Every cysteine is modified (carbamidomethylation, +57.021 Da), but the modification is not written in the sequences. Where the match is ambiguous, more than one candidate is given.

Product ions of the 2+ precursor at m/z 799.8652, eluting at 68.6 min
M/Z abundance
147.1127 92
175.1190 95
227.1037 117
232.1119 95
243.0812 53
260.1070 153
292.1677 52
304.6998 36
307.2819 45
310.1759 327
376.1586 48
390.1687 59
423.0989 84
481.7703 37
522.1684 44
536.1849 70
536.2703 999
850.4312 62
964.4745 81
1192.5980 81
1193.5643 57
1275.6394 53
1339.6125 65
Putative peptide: VCM[Oxidation]DLNNTVPEYK
Conf.: high
Theoretical neutral mass: 1597.7116 Da | Matched intensity: 82% | Neutral mass: 1597.716 Da
Identified fragments:
- y1 +K, 147.1127
- y2 +Y, 310.1759
- y4 +PE, 536.2703
- y7 +NTV, 850.4312
- y8 +N, 964.4745
- y11 +M[Oxidation]DL, 1339.6125
- b2 +VC, 260.1070
- b4 +M[Oxidation]D, 522.1684
- y2-H2O, 292.1677
- a2, 232.1119
- int(PE), 227.1037
- int(PEY), 390.1687
- int(CM[Oxidation]D), 423.0989
- int(CM[Oxidation]DL), 536.1849

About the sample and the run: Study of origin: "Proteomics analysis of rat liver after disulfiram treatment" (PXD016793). The sample under study is from Rattus norvegicus. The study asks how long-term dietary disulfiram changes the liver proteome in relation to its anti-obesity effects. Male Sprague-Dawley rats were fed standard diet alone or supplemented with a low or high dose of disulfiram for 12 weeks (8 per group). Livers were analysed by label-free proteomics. Experimental condition: strain: Sprague-Dawley; material: liver; treatment: none (standard diet alone); dose: 0 mg/kg body weight; medium: standard diet; time: 12 weeks. The proteins had been digested by trypsin. Spectra were recorded on Q Exactive using HCD fragmentation.